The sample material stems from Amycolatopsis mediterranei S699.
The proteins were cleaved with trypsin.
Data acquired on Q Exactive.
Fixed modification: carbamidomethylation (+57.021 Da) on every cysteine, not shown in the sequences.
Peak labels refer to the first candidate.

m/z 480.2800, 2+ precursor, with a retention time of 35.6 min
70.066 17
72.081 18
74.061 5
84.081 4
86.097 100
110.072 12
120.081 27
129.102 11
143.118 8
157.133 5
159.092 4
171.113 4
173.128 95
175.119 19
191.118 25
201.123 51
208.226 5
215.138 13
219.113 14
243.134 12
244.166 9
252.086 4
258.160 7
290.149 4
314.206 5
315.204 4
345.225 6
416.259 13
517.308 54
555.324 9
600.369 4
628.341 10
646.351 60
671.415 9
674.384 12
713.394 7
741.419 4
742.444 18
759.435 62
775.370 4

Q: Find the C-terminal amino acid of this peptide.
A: R = arginine.

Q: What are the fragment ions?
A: imm L/I = 86.10; a2 = 173.13; y7 = 759.44; y6 = 646.35; y5 = 517.31; b2 = 201.12; y1 = 175.12; imm V = 72.08; internal LE-CO = 215.14; y4 = 416.26; internal LE = 243.13; y6-H2O = 628.34; internal AV-CO = 143.12; y3 = 345.23; imm T = 74.06; b3 = 314.21; internal AV = 171.11; y7-H2O = 741.42

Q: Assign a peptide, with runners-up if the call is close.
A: SLLETAAVR
Confidence in the match: 99%
Likely co-fragmented peptide: AFAAALTAPK, charge 2, m/z 480.78; its peaks: b2 = 219.11; y2 = 244.17; b3 = 290.15; y3 = 315.20; y6 = 600.37; y8 = 742.44